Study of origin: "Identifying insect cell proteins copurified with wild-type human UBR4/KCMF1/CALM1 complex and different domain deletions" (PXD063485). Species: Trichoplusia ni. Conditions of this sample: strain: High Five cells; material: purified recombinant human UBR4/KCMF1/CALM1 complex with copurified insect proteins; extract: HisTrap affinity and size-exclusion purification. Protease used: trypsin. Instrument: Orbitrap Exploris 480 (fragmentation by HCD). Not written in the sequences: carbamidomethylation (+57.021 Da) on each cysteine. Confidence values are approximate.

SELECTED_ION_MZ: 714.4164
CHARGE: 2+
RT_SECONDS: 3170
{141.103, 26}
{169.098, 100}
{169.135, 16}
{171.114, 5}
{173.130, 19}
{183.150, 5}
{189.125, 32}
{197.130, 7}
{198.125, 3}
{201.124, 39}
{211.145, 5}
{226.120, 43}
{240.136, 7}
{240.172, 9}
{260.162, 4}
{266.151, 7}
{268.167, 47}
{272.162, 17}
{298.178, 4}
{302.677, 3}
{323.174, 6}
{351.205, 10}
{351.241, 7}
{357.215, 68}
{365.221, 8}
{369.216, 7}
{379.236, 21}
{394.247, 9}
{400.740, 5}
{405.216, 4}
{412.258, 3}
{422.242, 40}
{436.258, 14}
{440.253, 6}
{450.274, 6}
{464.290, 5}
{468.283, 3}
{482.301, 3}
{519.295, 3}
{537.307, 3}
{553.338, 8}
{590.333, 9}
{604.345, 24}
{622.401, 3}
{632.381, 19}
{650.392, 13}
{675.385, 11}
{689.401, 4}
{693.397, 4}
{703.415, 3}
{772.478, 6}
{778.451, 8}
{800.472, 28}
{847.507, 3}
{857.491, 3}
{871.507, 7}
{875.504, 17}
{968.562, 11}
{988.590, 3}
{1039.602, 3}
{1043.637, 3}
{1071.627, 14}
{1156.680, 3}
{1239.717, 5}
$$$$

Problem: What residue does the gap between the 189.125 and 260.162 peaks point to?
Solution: Here the gap is 71.037, a match for alanine (A) with its residue mass of 71.037.

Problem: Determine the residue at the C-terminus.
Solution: It is alanine (A).

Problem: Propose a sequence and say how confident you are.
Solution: SLAPAPLPQPVPAVA (secure, 99%)

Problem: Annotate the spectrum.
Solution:
internal AP 169.098
y4 357.215
internal VPA 268.167
internal PQ 226.120
b5-H2O 422.242
b2 201.124
y2 189.125
internal AP-CO 141.103
internal PAPLPQ 604.345
internal PAPL 379.236
b7-H2O 632.381
a2 173.130
b3 272.162
b9 875.504
internal PV-CO 169.135
internal PLPQ 436.258
b11 1071.627
b7 650.392
b4-H2O 351.205
internal PQPVPA 590.333
internal PVPA 365.221
y8 778.451
y6 553.338
internal APA 240.136
internal PV 197.130
b4 369.216
internal PAP 266.151
b5 440.253
internal PQP 323.174
b13 1239.717
internal PVPAV 464.290
y2-H2O 171.114
internal PL 211.145
internal PL-CO 183.150
y3 260.162
y10 988.590
b6-H2O 519.295
b6 537.307
a11 1043.637
b9-H2O 857.491
internal PQ-CO 198.125
a9 847.507
y12 1156.680
a5 412.258

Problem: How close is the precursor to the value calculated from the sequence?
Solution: The calculated m/z equals 714.4165; accordingly, the error equals -0.1 ppm.

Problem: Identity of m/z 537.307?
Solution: m/z 537.307, ion b6, the first 6 residues (SLAPAP), charge 1+.